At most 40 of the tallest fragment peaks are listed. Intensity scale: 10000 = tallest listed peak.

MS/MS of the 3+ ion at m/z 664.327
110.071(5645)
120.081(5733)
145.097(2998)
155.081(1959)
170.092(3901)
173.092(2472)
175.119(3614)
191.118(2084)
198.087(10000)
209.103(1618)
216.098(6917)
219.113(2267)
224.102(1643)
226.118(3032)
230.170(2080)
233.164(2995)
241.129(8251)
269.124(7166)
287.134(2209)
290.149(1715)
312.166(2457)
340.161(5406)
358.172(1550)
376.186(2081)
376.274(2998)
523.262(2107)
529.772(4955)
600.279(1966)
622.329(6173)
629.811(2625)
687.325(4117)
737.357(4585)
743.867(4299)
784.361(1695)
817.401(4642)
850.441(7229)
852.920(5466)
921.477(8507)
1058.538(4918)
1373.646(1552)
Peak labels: 110.071 -> imm(H); 120.081 -> imm(F); 145.097 -> internal TA-CO; 155.081 -> internal TA-H2O; 173.092 -> internal TA; 175.119 -> y1; 191.118 -> internal AF-CO; 198.087 -> b3-H2O; 209.103 -> internal HA; 216.098 -> b3; 219.113 -> internal AF; 269.124 -> b4-H2O; 287.134 -> b4; 290.149 -> internal AAF; 340.161 -> b5-H2O; 358.172 -> b5; 376.186 -> internal FID; 523.262 -> y4; 529.772 -> y9++; 622.329 -> y5; 629.811 -> y11++; 687.325 -> y12++; 737.357 -> y6; 743.867 -> y13++; 817.401 -> y14++; 850.441 -> y7; 852.920 -> y15++; 921.477 -> y8; 1058.538 -> y9; 1373.646 -> y12
Top hit: GGTAAFIDAEHALDVNYAR [0.99]
PTMs: none | Molecular formula: C87H131N25O29 | Monoisotopic mass: 1989.9545 Da | Intensity explained: 80% | Bonds covered: 13 of 18 | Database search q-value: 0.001 | Order not fixed by the main ion series: G1-T3, A9-E10, N16-A18

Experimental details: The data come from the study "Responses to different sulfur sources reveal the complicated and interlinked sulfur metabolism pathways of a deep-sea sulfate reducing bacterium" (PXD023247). The analysed material came from Oceanidesulfovibrio marinus. A sulfate-reducing bacterium isolated from deep-sea cold seep sediment was grown in sulfate-reducing medium with different added sulfur sources (sulfate, thiosulfate, sulfite, sulfide) or incubated in situ at a cold seep versus the laboratory, and its proteome was compared by TMT-labelled quantitative proteomics. The runs are high-pH reverse-phase fractions of a pooled TMT-labelled peptide mixture. Conditions of this sample: run type: fraction series; strain: CS1; material: cells. Proteolysis: trypsin. Spectra were recorded on Q Exactive Plus using HCD fragmentation.